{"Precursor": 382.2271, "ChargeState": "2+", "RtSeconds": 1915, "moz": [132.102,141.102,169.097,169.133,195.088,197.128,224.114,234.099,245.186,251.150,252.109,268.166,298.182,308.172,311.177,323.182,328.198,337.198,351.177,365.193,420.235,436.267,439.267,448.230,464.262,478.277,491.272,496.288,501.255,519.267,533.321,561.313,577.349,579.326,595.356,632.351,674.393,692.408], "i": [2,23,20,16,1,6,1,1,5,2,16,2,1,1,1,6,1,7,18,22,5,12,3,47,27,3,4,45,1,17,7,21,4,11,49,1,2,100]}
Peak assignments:
ion	m/z
y(1) +L	132.102
y(2) +I	245.186
y(4) +GH	439.267
y(5) +G	496.288
y(6) +V	595.356
y(6)^2	298.182
y(7) +P	692.408
b(2) +AP	169.097
b(3) +V	268.166
b(6) +GGH	519.267
b(7) +I	632.351
b(6)-18	501.255
a(2)	141.102
a(6)	491.272
int PV-28	169.133
int GH	195.088
int PV	197.128
int HI	251.150
int GGH	252.109
int GHI	308.172
int VGGH	351.177
int GGHI	365.193
int PVGGH	448.230
int PVGGHI	561.313
Call: APVGGHIL - very strong
Modifications: none | Chemical formula: C35H58N10O9 | Mass error: +1.1 ppm | Intensity explained: 83% | Cleavages seen: 6 of 7 | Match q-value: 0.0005 | Measured neutral mass: 762.440 Da

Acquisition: The sample was obtained from Homo sapiens. Sample details: strain: C1R.B*07:02; material: B-lymphoblastoid cells; genotype: transfected with HLA-B*07:02; treatment: uninfected; extract: HLA class I peptides immunopurified with W6/32 antibody; fraction: pool 5. Protease: none. Acquisition instrument: Q Exactive.